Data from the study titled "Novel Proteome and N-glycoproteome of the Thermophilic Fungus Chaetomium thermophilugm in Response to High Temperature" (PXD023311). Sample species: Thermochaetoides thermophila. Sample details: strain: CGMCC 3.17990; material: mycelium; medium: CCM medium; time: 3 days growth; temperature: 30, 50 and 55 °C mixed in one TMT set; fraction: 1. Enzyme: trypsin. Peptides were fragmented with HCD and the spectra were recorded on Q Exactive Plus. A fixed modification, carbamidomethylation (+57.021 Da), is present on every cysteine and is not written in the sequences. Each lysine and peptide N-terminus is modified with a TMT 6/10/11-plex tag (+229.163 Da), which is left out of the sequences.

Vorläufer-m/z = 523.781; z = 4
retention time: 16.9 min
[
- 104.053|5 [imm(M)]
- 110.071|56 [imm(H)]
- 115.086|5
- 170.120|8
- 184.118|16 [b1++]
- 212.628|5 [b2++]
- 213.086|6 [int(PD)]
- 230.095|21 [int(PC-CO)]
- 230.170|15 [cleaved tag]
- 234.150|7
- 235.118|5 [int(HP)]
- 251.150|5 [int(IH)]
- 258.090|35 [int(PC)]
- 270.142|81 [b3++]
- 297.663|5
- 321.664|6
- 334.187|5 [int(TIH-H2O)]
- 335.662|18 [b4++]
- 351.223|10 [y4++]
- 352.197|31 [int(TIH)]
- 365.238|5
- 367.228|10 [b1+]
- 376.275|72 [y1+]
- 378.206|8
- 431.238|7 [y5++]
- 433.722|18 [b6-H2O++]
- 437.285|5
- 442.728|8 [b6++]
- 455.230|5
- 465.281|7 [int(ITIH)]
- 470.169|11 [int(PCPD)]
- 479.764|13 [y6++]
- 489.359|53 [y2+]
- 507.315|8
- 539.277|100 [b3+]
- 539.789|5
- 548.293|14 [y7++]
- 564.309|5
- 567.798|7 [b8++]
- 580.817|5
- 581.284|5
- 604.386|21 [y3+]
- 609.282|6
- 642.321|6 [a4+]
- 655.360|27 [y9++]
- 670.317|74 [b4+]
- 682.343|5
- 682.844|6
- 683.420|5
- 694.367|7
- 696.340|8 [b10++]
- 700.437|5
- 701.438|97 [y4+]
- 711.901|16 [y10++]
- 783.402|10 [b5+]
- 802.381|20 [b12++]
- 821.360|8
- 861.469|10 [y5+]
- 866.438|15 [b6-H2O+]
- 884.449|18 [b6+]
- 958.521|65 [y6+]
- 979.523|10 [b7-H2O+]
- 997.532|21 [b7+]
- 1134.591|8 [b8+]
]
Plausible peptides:
1) HGDMITIHPCPDIK [0.99]
Modified residues: only the fixed ones
Theoretical neutral mass: 2091.1011 Da
Matched intensity: 90%
Backbone bonds with an ion: 13 of 13
Protein: Putative cell division control protein (CTHT_0027280, G0S6Y2)
Residues: 112-125
Species: Chaetomium thermophilum
Measured neutral mass: 2091.095 Da